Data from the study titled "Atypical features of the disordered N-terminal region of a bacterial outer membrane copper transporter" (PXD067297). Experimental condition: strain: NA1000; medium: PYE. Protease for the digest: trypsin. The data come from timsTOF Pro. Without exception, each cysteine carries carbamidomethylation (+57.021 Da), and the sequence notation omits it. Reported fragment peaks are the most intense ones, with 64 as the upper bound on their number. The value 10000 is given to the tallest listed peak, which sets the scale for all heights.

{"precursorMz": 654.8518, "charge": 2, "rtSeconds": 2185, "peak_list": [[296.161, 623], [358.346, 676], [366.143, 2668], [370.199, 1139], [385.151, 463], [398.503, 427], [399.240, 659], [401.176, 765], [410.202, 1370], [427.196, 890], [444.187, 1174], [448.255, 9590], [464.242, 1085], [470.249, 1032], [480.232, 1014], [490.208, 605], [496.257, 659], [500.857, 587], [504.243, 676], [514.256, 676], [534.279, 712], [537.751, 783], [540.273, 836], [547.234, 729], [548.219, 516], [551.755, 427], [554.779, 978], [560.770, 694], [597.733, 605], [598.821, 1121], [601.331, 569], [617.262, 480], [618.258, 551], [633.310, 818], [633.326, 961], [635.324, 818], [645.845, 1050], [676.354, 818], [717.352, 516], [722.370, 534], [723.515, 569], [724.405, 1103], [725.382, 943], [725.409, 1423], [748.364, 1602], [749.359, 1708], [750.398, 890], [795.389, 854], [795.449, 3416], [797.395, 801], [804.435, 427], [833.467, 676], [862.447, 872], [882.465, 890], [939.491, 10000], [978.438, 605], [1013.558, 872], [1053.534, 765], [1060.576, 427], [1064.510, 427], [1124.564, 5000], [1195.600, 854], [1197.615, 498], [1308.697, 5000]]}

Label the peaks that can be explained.
939.491,y(9)
448.255,y(4)
1124.564,y(11)
1308.697,precursor
795.449,y(7)
748.364,b(8)
410.202,b(5)-17
724.405,y(6)
645.845,precursor-18^2
470.249,y(9)^2
882.465,y(8)
1195.600,y(12)
534.279,y(10)^2
514.256,b(6)
496.257,b(6)-18

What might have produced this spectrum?
LAGQGSAYLPFGK, very strong

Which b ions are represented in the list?
b6 and b8.

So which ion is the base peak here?
What appears at m/z 939.491 is y(9), namely the last 9 residues (GSAYLPFGK), charge 1+.